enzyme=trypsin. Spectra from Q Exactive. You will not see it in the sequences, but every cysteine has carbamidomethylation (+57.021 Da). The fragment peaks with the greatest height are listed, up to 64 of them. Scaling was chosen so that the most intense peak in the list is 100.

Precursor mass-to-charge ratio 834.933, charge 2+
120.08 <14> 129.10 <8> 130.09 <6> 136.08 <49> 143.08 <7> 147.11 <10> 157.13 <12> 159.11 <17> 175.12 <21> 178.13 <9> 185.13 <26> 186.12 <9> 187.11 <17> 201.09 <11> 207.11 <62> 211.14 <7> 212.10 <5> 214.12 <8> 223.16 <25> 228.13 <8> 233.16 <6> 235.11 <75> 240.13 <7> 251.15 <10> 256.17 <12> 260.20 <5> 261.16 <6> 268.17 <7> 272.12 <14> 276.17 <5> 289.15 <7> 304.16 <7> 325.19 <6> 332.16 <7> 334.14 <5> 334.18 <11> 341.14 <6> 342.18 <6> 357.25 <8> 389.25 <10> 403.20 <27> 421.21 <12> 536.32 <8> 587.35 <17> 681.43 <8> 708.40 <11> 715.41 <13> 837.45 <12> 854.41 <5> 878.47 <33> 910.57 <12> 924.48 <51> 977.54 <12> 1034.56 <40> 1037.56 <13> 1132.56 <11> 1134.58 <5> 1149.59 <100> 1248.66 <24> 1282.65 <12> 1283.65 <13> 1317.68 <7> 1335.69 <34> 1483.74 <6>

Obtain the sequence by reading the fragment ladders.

The 2+ precursor at m/z 834.933 corresponds to a neutral mass of 1667.851 Da.

The y-ion series, read from the C-terminus, with a start of 19.018 (water plus a proton):
y1 175.12: +156.10 = R
y2 304.16: +129.04 = E
y(n) 587.35: +283.19 = a gap (residues unknown)
y(n) 715.41: +128.06 = Q
y(n) 878.47: +163.06 = Y
y(n) 977.54: +99.07 = V
y(n) 1034.56: +57.02 = G
y(n) 1149.59: +115.03 = tentatively D
y(n) 1248.66: +99.07 = V
y(n) 1335.69: +87.03 = S
Spacing between the final y ion and MH+: 333.17 = a gap (residues unknown)

b ions read from the N-terminal end; the starting point is a proton (1.007):
b2 235.11: +234.10 = a gap that fits A + Y, or F + S, or H + P (order open)
b3 334.18: +99.07 = V
b4 421.21: +87.03 = S

Putting the steps together: [gap 234.10]VSV[gap 115.03]GVYQ[gap 283.19]ER. This is not a full sequence.

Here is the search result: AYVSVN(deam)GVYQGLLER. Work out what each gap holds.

AY weighs 234.100, for the gap of 234.10.
N(deam) weighs 115.027, for the gap of 115.03.
GLL weighs 283.190, for the gap of 283.19.
Peptide mass: 1667.852 Da (calculated).

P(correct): 99%
Peaks accounted for: y10 at 1149.59, b2 at 235.11, a2 at 207.11, Imm-Y at 136.08, y9 at 1034.56, y12 at 1335.69, y7 at 878.47, b4-H2O at 403.20, y11 at 1248.66, y1 at 175.12, internal VS-CO at 159.11, y5 at 587.35, internal VS at 187.11, internal VN(deam)G at 272.12, y6 at 715.41, b4 at 421.21, y8 at 977.54, b3 at 334.18, y10-NH3 at 1132.56, y2 at 304.16, y12-H2O at 1317.68